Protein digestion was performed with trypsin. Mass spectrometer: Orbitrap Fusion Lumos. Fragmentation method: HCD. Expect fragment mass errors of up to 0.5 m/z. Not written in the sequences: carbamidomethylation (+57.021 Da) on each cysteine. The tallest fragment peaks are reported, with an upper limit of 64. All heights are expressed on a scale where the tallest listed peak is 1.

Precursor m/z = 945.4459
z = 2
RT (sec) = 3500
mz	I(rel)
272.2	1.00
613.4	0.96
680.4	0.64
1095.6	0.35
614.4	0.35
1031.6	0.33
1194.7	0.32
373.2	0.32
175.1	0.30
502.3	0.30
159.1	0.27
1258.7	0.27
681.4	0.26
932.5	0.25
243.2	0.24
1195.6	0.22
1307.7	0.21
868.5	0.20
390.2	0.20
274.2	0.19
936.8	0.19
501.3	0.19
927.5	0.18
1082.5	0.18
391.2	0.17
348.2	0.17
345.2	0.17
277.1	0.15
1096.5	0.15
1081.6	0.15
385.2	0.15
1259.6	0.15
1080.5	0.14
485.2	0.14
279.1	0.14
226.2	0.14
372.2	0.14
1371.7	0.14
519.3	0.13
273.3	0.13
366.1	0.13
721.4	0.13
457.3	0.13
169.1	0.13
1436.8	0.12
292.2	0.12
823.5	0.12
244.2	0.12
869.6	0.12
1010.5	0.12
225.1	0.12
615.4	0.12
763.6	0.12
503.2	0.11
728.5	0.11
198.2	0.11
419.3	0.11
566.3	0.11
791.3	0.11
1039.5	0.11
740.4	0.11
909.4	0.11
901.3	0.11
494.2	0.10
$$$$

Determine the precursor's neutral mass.
From (m/z − 1.00728) × 2 we get 1888.877 Da.

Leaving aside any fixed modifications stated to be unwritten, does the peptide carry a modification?
Yes, the peptide bears oxidation on M9.

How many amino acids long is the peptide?
It has 15 residues.

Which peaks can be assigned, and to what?
y1 175.1 | y2 274.2 | y5 613.4 | y6 728.5 | y8 932.5 | y9 1095.6 | y10 1258.7 | y11 1371.7 | b2 243.2 | b3 390.2 | b4 519.3 | b2-H2O 225.1 | b2-NH3 226.2 | b3-H2O 372.2 | b3-NH3 373.2 | b4-H2O 501.3 | b4-NH3 502.3 | b4-NH3 13C 503.2 | y5 13C 614.4 | y9 13C 1096.5 | y10 13C 1259.6

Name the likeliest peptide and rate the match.
- QNFELYYGM[+15.9949]DPLEVR [0.99]